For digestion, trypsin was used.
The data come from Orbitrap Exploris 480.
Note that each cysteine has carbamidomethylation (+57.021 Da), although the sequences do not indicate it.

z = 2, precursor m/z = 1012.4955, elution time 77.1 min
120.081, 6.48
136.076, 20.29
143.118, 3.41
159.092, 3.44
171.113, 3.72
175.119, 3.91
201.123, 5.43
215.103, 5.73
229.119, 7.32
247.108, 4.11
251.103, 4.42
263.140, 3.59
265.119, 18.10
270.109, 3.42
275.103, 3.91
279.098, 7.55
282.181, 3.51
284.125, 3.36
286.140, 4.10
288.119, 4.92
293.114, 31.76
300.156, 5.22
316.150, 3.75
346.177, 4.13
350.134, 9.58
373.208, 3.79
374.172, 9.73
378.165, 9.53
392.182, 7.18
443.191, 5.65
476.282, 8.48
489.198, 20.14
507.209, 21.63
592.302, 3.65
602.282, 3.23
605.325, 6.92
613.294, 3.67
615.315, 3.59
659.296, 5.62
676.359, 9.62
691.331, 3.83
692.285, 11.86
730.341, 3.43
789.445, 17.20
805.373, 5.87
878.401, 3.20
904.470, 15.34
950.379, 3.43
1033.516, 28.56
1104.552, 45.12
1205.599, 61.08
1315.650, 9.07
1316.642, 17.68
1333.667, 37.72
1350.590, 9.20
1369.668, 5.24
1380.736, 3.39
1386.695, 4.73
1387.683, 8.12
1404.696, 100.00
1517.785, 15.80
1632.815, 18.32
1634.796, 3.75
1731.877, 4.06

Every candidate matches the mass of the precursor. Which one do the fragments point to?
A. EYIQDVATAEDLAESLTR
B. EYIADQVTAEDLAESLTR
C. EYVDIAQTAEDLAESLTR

It is C, EYVDIAQTAEDLAESLTR.

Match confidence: confident, 99%
Marked peaks: y_13 = 1404.70 | y_11 = 1205.60 | y_10 = 1104.55 | y_12 = 1333.67 | b_2 = 293.11 | y_9 = 1033.52 | b_4 = 507.21 | immonium Y = 136.08 | b_4-H2O = 489.20 | y_15 = 1632.82 | a_2 = 265.12 | y_12-NH3 = 1316.64 | y_7 = 789.45 | y_14 = 1517.79 | y_8 = 904.47 | b_3-H2O = 374.17 | y_6 = 676.36 | int YVD = 378.17 | y_12-H2O = 1315.65 | y_4 = 476.28 | int DI = 229.12 | b_3 = 392.18 | y_5 = 605.33 | int VD = 215.10 | int SL = 201.12 | int DIA = 300.16 | int AES = 288.12 | y_13-H2O = 1386.70 | y_16 = 1731.88 | b_2-H2O = 275.10 | y_1 = 175.12 | b_6 = 691.33 | int YV = 263.14 | int AES-H2O = 270.11 | b_5-H2O = 602.28